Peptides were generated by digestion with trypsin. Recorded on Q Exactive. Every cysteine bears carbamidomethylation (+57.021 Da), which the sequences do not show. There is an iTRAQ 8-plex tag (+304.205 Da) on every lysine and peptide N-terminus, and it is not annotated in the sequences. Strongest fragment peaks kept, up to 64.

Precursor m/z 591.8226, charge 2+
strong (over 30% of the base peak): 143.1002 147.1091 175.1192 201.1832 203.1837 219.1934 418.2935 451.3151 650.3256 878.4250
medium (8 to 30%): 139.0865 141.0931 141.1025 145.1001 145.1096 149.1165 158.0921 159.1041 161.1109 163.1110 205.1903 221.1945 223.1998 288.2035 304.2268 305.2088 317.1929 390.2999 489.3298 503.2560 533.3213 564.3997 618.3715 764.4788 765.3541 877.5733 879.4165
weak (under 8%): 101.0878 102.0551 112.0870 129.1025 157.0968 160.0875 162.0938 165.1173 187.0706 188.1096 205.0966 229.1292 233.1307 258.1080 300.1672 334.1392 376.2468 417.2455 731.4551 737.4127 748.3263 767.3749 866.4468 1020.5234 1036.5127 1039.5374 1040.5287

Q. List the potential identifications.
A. IDFGEAAR
Confidence: 0.99

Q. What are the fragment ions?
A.
y6: 650.3256
b1: 418.2935
y1: 175.1192
b2: 533.3213
y7: 765.3541
y1-NH3: 158.0921
y3: 317.1929
a1: 390.2999
y5: 503.2560
immonium R-NH3: 112.0870
b5: 866.4468
immonium E: 102.0551
y3-NH3: 300.1672
internal GEA: 258.1080
y2-NH3: 229.1292
b4: 737.4127
internal FGE: 334.1392
y7-NH3: 748.3263

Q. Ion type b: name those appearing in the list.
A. b1, b2, b4 and b5.

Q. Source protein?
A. Guanine nucleotide-binding protein G(i) subunit alpha-3 (GNAI3, P08754), residues 93 to 100.

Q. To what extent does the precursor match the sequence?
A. Calculated m/z 591.8246 implies an error of -3.5 ppm.